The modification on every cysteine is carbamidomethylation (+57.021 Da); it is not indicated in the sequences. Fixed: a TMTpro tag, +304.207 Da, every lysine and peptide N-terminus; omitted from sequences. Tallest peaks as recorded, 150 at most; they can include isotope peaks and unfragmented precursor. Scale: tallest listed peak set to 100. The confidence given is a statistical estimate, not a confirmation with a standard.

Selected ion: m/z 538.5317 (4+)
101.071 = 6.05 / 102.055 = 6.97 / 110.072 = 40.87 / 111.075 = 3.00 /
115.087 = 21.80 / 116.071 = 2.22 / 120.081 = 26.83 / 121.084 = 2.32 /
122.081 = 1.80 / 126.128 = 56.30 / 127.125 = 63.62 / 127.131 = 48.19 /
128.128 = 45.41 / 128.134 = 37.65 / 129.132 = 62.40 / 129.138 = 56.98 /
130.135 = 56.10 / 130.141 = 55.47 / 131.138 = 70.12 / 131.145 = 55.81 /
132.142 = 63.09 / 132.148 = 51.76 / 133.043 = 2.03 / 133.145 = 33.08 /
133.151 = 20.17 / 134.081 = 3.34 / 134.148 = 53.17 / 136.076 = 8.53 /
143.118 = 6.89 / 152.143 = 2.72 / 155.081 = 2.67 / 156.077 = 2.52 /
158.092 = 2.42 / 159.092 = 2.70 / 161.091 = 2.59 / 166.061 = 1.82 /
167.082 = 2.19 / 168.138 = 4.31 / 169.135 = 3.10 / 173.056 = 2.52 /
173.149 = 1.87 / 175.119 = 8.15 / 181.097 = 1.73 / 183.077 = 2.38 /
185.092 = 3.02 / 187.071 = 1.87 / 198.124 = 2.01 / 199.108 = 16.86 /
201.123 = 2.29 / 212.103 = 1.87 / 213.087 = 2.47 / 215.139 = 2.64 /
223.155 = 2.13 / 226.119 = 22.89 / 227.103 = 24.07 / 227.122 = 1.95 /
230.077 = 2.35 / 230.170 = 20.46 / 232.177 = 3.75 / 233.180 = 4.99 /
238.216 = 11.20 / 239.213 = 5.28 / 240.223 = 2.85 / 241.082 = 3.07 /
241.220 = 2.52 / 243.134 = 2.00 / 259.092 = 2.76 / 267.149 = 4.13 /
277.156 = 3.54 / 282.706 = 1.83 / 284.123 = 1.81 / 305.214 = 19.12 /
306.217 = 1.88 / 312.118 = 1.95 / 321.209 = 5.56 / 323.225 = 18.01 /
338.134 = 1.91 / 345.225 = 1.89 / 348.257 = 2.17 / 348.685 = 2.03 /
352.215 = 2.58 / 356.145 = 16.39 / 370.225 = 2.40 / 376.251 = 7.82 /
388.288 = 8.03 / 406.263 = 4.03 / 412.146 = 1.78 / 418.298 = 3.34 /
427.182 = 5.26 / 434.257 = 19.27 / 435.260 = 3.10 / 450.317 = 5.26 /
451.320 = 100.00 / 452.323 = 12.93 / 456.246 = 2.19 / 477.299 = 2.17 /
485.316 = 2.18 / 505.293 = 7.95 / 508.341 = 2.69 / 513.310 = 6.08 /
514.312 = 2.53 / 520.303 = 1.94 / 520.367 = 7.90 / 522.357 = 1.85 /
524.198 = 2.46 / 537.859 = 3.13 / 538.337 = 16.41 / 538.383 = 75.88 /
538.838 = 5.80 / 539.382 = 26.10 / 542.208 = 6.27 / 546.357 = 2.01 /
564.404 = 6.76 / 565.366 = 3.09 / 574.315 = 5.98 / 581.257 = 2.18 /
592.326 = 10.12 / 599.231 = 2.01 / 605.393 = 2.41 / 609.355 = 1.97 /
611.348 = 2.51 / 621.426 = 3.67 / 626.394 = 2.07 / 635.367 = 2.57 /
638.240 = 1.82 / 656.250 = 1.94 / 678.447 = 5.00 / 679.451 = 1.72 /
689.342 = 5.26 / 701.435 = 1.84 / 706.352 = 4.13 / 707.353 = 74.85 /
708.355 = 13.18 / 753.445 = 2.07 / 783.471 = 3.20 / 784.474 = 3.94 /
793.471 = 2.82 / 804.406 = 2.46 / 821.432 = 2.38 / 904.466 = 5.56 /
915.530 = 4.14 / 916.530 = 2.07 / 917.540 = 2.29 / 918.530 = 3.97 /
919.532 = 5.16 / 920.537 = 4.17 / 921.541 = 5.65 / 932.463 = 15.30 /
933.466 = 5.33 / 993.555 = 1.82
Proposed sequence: EASDPQPEEADGGLK
Certainty: 99%
Runners-up: n/a
Formula: C79[13C]14H149N19[15N]4O34; Error: -0.5 ppm; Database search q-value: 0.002; Neutral mass: 2150.098 Da; Residues whose order the peaks leave open: P7-E8, E9-A10
Interpreted peaks:
m/z 101.071: imm Q
m/z 102.055: imm E
m/z 126.128: reporter
m/z 127.125: reporter
m/z 127.131: reporter
m/z 128.128: reporter
m/z 128.134: reporter
m/z 129.132: reporter
m/z 129.138: reporter
m/z 130.135: reporter
m/z 130.141: reporter
m/z 131.138: reporter
m/z 131.145: reporter
m/z 132.142: reporter
m/z 132.148: reporter
m/z 133.145: reporter
m/z 133.151: reporter
m/z 134.148: reporter
m/z 230.077: int DGG
m/z 282.706: y2^2
m/z 305.214: whole tag
m/z 306.217: whole tag iso1
m/z 338.134: int PEE-18
m/z 356.145: int PEE
m/z 406.263: a1
m/z 427.182: int PEEA
m/z 434.257: b1
m/z 435.260: b1 iso1
m/z 451.320: y1
m/z 452.323: y1 iso1
m/z 477.299: a2
m/z 505.293: b2
m/z 542.208: int PEEAD
m/z 564.404: y2
m/z 574.315: b3-18
m/z 581.257: int PQPEE
m/z 592.326: b3
m/z 599.231: int PEEADG
m/z 621.426: y3
m/z 678.447: y4
m/z 679.451: y4 iso1
m/z 689.342: b4-18
m/z 707.353: b4
m/z 708.355: b4 iso1
m/z 793.471: y5
m/z 804.406: b5
m/z 904.466: a6
m/z 932.463: b6
m/z 933.466: b6 iso1
m/z 993.555: y7

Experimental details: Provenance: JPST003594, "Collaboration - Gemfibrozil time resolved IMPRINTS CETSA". Taxonomy: Homo sapiens. Sample details: strain: PC3; fraction: 18. Protease for the digest: trypsin. Spectra were acquired by HCD fragmentation; the instrument was Q Exactive.